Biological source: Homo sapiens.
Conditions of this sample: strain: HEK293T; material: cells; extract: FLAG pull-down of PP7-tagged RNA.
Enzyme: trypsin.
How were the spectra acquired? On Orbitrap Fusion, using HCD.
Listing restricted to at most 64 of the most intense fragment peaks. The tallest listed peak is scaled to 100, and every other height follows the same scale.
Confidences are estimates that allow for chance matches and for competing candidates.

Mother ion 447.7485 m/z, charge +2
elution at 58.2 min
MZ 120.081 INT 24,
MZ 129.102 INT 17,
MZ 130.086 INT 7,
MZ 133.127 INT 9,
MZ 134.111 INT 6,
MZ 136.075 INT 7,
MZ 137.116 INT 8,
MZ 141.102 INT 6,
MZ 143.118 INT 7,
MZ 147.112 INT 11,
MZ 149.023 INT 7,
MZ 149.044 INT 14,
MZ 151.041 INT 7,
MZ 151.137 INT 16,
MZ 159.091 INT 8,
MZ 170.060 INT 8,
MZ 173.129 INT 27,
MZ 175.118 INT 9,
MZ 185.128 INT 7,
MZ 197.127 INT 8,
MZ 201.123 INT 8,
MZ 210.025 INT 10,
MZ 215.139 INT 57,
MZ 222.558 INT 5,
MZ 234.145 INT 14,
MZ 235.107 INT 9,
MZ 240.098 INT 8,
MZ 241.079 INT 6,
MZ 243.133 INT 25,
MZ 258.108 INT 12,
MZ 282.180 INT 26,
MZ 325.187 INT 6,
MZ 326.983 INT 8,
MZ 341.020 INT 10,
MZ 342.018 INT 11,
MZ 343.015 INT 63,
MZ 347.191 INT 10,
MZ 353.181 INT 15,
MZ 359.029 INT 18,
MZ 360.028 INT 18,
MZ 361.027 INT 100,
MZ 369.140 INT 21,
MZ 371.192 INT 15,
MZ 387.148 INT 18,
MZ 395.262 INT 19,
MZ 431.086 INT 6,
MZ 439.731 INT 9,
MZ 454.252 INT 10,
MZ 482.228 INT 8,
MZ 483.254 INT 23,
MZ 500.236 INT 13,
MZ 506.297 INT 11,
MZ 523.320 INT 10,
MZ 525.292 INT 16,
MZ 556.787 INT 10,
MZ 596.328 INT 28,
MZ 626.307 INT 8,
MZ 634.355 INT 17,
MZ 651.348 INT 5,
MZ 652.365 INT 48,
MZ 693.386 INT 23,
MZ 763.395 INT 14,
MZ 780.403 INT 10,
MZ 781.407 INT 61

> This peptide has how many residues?
A total of 7 residues.

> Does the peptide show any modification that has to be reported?
Yes, report a SILAC label on K7.

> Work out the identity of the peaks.
151.137 y1
282.180 y2
395.262 y3
523.320 y4
652.365 y5
781.407 y6
243.133 b2
500.236 b4
133.127 y1-H2O
134.111 y1-NH3
506.297 y4-NH3
634.355 y5-H2O
763.395 y6-H2O
482.228 b4-H2O
215.139 a2
353.181 int EQL-H2O
371.192 int EQL

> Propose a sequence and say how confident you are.
LEEQLMK(+4), firm, 99%

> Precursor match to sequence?
The theoretical m/z is 447.7488, which gives an error of -0.6 ppm.

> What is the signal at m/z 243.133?
For m/z 243.133, the assignment is b2: the first 2 residues (LE), charge 1+.